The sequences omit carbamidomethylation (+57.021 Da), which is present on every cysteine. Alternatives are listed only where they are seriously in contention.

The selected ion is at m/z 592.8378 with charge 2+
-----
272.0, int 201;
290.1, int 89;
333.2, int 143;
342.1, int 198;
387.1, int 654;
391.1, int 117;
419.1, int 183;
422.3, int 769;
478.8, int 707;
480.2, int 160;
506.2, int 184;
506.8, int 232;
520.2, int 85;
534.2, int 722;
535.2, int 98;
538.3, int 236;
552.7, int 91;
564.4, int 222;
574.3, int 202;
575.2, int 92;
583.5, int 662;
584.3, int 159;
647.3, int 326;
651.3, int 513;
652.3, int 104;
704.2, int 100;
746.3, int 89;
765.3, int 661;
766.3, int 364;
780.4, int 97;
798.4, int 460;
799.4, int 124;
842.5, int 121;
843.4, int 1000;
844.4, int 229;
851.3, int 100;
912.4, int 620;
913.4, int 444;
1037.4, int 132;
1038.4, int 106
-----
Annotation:
y2-H2O: 272.0
y2: 290.1
b3: 342.1
y3: 387.1
y7++: 422.3
y8++: 478.8
b5-H2O: 520.2
y4: 534.2
y4 M+1: 535.2
b5: 538.3
precursor-H2O++: 583.5
y5: 647.3
b6: 651.3
b6 M+1: 652.3
y6: 746.3
b7-H2O: 780.4
b7: 798.4
b7 M+1: 799.4
y7: 843.4
y7 M+1: 844.4
Match: LDLPVLFPN[Deamidated]R, 0.95
Molecular formula: C56H89N13O15 | Theoretical neutral mass: 1183.6601 Da | Error: +0.8 ppm | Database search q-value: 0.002

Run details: Sample details: run type: standard; material: synthetic tryptic peptide pool. The instrument was Orbitrap Fusion ETD, and the fragmentation method was CID. The fragment scans are low resolution (about ±0.5 m/z). Material: synthetic peptides.